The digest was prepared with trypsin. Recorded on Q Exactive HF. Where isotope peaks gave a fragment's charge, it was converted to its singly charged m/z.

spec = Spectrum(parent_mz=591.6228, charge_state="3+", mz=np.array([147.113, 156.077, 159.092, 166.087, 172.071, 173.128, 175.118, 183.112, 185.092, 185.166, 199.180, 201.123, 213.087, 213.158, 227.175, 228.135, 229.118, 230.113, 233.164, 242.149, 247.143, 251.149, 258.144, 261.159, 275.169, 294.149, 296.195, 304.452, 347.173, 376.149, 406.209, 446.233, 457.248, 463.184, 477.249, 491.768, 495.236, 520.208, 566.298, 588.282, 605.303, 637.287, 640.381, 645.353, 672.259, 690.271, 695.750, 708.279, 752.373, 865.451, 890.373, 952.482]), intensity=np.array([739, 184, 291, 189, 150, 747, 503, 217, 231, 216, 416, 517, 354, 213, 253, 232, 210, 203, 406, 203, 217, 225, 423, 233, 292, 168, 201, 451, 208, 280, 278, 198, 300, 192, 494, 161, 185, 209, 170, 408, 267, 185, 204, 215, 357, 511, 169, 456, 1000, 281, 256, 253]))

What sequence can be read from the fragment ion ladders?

The precursor m/z of 591.6228 at charge 3+ translates to a neutral mass of 1771.847 Da.

y series, reading in from the C-terminus, initial value water plus a proton (19.018):
y1 147.113: +128.095 = K
y2 275.169: +128.056 = Q
y3 406.209: +131.040 = M
y4 477.249: +71.040 = A
y5 605.303: +128.054 = Q
y6 752.373: +147.070 = F
y7 865.451: +113.078 = L/I
y8 952.482: +87.031 = S
The gap from the last y ion to the whole peptide (MH+) is 820.37, which corresponds to a gap, left open

In the b series, reading runs from the N-terminus and begins at a proton (1.007):
b2 213.087: +212.080 = a gap consistent with D + P
b3 376.149: +163.062 = Y
b4 463.184: +87.035 = S
b5 520.208: +57.024 = G
b7 708.279: +188.071 = a gap consistent with G + M, or S + T

From b 708.279, y 952.482 and the neutral mass: 113.10 = L/I

Putting the steps together: [212.080 Da]YSG[188.071 Da]LSLFQAMQK. This is not a full sequence. I and L are not distinguished.

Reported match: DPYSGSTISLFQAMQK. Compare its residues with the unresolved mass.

212.080 Da is DP, whose residues add up to 212.080.
188.071 Da is ST, whose residues add up to 188.080.
Calculated mass 1771.845 Da; observed 1771.847 Da.

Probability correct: 99%
Peak labels: 147.113 = y1 +K, 275.169 = y2 +Q, 406.209 = y3 +M, 477.249 = y4 +A, 605.303 = y5 +Q, 752.373 = y6 +F, 865.451 = y7 +L, 952.482 = y8 +S, 213.087 = b2 +DP, 376.149 = b3 +Y, 463.184 = b4 +S, 520.208 = b5 +G, 708.279 = b7 +ST, 258.144 = y2-NH3, 588.282 = y5-NH3, 690.271 = b7-H2O, 890.373 = b9-H2O, 185.092 = a2, 173.128 = internal-IS-CO, 183.112 = internal-IS-H2O, 201.123 = internal-IS, 233.164 = internal-LF-CO, 261.159 = internal-LF, 347.173 = internal-FQA